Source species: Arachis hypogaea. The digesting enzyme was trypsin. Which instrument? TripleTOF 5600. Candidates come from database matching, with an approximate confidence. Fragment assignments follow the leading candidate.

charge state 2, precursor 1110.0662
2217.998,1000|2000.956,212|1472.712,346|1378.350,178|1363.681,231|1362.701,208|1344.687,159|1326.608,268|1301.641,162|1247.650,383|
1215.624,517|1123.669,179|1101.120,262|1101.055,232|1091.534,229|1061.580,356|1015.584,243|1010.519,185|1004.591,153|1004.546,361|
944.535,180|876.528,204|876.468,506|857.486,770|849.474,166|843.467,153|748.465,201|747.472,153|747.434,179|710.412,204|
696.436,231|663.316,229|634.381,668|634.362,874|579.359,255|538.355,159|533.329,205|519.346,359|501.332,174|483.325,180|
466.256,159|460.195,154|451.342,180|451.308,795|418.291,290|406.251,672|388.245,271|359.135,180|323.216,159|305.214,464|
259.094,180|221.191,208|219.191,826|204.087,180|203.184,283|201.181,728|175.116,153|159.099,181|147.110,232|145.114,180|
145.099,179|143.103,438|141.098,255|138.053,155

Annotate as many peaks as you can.
  305.214 cleaved tag
  359.135 internal GWD
  501.332 b2-H2O
  519.346 b2
  634.362 b3
  710.412 y3
  857.486 y4
  1004.546 b6
  1061.580 b7
  1215.624 y7
  1247.650 b8
  1344.687 b9-H2O
  1362.701 b9
  1472.712 y9

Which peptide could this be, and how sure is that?
[+304.2054]-TIDLEQGWDFMQK[+304.2054]
Assignment confidence: 0.99

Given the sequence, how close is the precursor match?
Since the calculated m/z is 1110.0850, the error works out to -16.9 ppm.

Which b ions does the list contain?
b2, b3, b6, b7, b8 and b9.

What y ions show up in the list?
y3, y4, y7 and y9.